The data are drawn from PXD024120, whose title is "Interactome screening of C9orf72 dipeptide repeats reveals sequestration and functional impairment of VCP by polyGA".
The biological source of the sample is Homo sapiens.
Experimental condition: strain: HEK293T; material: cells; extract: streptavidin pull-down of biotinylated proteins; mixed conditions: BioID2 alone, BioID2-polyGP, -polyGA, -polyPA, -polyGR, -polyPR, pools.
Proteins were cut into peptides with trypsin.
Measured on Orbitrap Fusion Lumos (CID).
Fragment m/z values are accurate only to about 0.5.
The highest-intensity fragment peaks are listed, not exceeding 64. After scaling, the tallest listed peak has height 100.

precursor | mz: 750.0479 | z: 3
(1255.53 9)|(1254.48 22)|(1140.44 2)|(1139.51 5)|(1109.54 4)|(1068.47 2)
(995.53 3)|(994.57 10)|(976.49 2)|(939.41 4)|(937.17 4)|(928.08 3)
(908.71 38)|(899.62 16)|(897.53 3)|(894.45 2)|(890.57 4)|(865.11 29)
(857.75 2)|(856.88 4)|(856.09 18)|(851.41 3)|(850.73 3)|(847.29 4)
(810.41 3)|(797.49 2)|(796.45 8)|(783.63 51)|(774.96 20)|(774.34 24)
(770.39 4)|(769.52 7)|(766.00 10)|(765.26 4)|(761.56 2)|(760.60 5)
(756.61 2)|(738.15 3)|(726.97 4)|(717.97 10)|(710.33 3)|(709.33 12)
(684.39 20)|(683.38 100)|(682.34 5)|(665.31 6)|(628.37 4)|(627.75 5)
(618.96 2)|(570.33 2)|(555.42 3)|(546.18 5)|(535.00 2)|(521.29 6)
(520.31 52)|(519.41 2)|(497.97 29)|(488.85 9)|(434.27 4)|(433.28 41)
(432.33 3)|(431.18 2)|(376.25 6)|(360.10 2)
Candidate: THSVNGITEEADPTIYSGK[TMT6plex]
Estimated confidence: 99%
Competing matches: none
Molecular formula: C94[13C]4H155N24[15N]O35 | Theoretical neutral mass: 2247.1222 Da | Precursor mass error: -0.1 ppm | Bonds covered: 12 of 18 | Species: Homo sapiens | Precursor neutral mass: 2247.122 Da
Annotation:
683.38,y4+
520.31,y3+
783.63,b15++
433.28,y2+
908.71,b17++
865.11,b16++
497.97,y7++
774.34,b15-H2O++
1254.48,b12+
684.39,y4+ M+1
899.62,b17-H2O++
709.33,b7+
717.97,b14-H2O++
994.57,y7+
1255.53,b12+ M+1
796.45,y5+
376.25,y1+
1139.51,b11+
627.75,b12++
726.97,b14++
434.27,y2+ M+1
1109.54,y8+
939.41,b9+
995.53,y7+ M+1
555.42,y8++
897.53,y6+
810.41,b8+
710.33,b7+ M+1
1068.47,b10+
570.33,b11++
976.49,y7-H2O+
1140.44,b11+ M+1
797.49,y5+ M+1